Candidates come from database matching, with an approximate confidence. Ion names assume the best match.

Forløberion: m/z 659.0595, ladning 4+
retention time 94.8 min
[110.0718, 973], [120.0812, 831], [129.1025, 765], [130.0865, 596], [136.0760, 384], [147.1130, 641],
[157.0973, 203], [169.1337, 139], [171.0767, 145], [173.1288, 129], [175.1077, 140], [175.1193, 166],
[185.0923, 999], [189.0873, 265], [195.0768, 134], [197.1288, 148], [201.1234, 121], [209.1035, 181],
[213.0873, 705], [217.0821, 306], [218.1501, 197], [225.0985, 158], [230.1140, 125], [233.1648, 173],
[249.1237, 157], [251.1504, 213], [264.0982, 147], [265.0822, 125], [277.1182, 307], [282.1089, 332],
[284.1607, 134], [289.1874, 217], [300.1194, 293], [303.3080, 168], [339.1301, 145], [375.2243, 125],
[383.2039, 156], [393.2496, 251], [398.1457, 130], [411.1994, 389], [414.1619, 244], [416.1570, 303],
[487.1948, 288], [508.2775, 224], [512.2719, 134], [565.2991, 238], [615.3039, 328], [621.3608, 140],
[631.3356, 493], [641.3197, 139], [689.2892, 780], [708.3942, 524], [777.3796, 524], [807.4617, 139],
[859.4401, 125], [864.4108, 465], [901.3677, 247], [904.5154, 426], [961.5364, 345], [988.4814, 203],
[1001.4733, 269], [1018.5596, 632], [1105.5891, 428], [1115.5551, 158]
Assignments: 147.1130: y1 +K, 218.1501: y2 +A, 289.1874: y3 +A, 565.2991: y5 +FE, 777.3796: y7 +PD, 864.4108: y8 +S, 1001.4733: y9 +H, 411.1994: b4, 689.2892: b6 +YD, 901.3677: b8 +PD, 129.1025: y1-18, 130.0865: y1-17, 201.1234: y2-17, 185.0923: b2-18, 175.1077: a2, 383.2039: a4, 189.0873: internal DT-28, 209.1035: internal AH, 217.0821: internal DT, 225.0985: internal HS, 230.1140: internal TQ, 249.1237: internal EF-28, 251.1504: internal LH, 277.1182: internal EF, 416.1570: internal HYD, 487.1948: internal AHYD, 110.0718: imm H, 120.0812: imm F, 136.0760: imm Y
Call: TTAHYDPDTQEFILHSPDFEAAK [fairly high, 90%]
Chemical formula: C118H169N29O40 | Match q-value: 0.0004 | Protein: Peroxisomal acyl-coenzyme A oxidase 3 (Acox3, Q9EPL9) | Observed mass: 2632.209 Da
Probably co-isolated: DPSGGPVSLDFVK (2+, m/z 659.34): 213.0873: b2, 300.1194: b3, 393.2496: y3, 414.1619: b5, 508.2775: y4, 621.3608: y5, 708.3942: y6, 807.4617: y7, 904.5154: y8, 961.5364: y9, 1018.5596: y10, 1105.5891: y11

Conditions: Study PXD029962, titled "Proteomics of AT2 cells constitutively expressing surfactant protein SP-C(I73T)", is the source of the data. The sample was sourced from Mus musculus. Sample details: strain: C57BL/6J; material: isolated lung alveolar type 2 cells; genotype: Sftpc I73T knock-in (I73T/CreERT). Peptides were produced with trypsin as the protease. Fragment spectra were generated by HCD and measured on Q Exactive HF.